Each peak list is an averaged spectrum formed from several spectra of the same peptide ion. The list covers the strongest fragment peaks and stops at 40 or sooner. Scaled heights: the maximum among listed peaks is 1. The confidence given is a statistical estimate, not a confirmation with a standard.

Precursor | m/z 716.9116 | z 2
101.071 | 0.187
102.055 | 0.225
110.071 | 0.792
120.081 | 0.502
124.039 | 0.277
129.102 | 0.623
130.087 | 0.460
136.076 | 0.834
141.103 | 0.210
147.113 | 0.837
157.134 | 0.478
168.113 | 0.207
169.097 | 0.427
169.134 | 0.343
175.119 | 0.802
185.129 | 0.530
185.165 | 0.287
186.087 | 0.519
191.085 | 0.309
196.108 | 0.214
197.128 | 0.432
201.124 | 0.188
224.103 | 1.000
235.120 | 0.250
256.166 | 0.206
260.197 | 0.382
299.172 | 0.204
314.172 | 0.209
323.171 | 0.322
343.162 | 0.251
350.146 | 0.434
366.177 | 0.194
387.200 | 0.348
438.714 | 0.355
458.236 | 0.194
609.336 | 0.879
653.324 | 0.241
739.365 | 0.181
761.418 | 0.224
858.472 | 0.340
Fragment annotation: 609.336 = y5, 147.113 = y1, 110.071 = immonium H, 129.102 = y1-H2O, 185.129 = b2, 157.134 = a2, 130.087 = y1-NH3, 350.146 = internal PHN(deam), 260.197 = y2, 343.162 = internal AEAA, 102.055 = immonium E, 314.172 = b3, 256.166 = internal VVG, 366.177 = internal HN(deam)I
Match: IAEAAVVGIPHN(deam)IK, high, 90%
PTMs: deamidation on N12; Calculated monoisotopic mass: 1431.8086 Da; Bond coverage: 5 of 13; From protein: Acetyl-coenzyme A synthetase (acs, P27550)

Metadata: Sample from Escherichia coli. For these spectra the fragmentation method was HCD.